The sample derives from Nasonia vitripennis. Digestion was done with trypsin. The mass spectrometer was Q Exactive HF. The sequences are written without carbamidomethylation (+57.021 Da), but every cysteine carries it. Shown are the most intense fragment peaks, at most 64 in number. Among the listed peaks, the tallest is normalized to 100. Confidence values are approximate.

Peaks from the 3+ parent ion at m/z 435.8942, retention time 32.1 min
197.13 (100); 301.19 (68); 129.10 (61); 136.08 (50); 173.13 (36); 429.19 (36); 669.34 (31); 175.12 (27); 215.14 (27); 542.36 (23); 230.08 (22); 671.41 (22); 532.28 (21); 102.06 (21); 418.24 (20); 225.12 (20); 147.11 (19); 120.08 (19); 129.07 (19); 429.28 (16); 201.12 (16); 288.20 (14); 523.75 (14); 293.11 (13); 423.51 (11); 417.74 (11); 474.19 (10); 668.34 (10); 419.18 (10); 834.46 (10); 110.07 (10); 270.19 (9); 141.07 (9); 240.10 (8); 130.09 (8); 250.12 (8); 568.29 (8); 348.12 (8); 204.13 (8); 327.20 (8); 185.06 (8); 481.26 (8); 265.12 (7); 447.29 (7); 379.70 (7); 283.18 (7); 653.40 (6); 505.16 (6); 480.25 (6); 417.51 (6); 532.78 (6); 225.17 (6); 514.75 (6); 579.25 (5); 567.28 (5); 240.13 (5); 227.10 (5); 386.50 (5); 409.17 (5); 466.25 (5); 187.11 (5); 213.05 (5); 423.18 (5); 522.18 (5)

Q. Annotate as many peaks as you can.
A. 147.11 y(1) +K | 204.13 y(2) +G | 301.19 y(3) +P | 429.28 y(4) +K | 542.36 y(5) +I | 671.41 y(6) +E | 834.46 y(7) +Y | 417.74 y(7)^2 | 129.10 y(1)-H2O | 130.09 y(1)-NH3 | 187.11 y(2)-NH3 | 283.18 y(3)-H2O | 653.40 y(6)-H2O | 327.20 y(6)-H2O^2 | 466.25 y(8)-NH3^2 | 225.12 b(2)-H2O | 102.06 a(1) | 215.14 a(2) | 522.18 internal-DNYE | 136.08 Y immonium

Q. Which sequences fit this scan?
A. ELDNYEIKPGK
Probability correct: 99%